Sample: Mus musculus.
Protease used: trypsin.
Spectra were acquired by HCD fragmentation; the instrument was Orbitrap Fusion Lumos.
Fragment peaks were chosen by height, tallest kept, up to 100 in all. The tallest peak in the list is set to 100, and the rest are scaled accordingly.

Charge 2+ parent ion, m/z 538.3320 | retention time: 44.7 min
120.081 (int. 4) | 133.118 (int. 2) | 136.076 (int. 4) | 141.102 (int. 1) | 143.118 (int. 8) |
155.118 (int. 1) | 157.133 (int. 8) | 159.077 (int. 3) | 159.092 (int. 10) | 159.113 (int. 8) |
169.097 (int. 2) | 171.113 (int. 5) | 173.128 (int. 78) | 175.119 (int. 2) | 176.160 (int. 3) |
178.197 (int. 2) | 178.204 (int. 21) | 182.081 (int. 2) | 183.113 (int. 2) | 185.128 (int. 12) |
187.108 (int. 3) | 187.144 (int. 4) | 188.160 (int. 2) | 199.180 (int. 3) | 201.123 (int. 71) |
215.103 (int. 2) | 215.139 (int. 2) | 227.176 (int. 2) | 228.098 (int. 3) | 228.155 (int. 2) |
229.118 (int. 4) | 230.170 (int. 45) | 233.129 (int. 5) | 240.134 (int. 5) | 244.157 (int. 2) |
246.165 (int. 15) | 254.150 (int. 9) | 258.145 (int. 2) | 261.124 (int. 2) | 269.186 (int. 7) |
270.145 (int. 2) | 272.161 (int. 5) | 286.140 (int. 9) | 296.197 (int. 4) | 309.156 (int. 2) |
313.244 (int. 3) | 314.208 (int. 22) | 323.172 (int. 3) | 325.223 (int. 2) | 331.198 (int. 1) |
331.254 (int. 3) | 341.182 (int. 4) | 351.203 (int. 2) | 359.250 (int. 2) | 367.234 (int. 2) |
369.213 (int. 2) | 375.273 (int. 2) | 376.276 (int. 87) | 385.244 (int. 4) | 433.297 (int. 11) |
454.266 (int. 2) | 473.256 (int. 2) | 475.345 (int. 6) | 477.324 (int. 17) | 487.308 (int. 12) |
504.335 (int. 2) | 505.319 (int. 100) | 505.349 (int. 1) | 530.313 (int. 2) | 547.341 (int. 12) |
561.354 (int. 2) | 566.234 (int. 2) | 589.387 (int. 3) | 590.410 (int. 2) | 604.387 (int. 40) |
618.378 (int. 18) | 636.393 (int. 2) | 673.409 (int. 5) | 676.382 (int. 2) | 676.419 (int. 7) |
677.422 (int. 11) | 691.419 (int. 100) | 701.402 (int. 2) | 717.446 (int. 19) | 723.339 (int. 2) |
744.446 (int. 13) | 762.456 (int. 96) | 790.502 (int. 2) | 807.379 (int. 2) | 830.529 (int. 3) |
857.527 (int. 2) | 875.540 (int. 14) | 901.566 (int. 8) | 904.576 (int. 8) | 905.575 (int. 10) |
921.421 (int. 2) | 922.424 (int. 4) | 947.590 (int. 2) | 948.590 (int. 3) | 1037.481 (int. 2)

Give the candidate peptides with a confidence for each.
1) SLIASVEK[+229.1629], 99%

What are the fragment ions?
157.133  int(IA-CO)
159.077  int(AS)
159.113  int(SV-CO)
169.097  int(SV-H2O)
173.128  a2
183.113  b2-H2O
185.128  int(IA)
187.108  int(SV)
199.180  int(LI-CO)
201.123  b2
227.176  int(LI)
229.118  int(VE)
230.170  intact tag
240.134  int(ASV-H2O)
254.150  int(IAS-H2O)
258.145  int(ASV)
272.161  int(IAS)
296.197  b3-H2O
314.208  b3
359.250  y1-NH3
367.234  b4-H2O
376.276  y1
385.244  b4
454.266  b5-H2O
487.308  y2-H2O
505.319  y2
604.387  y3
673.409  y4-H2O
691.419  y4
744.446  y5-H2O
762.456  y5
857.527  y6-H2O
875.540  y6

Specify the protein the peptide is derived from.
Cullin-4B (Cul4b, A2A432), residues 496 to 503.

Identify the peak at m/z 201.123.
The peak at m/z 201.123 comes from b2, that is, the first 2 residues (SL), charge 1+.

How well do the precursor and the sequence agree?
Calc. m/z 538.3317, error +0.6 ppm.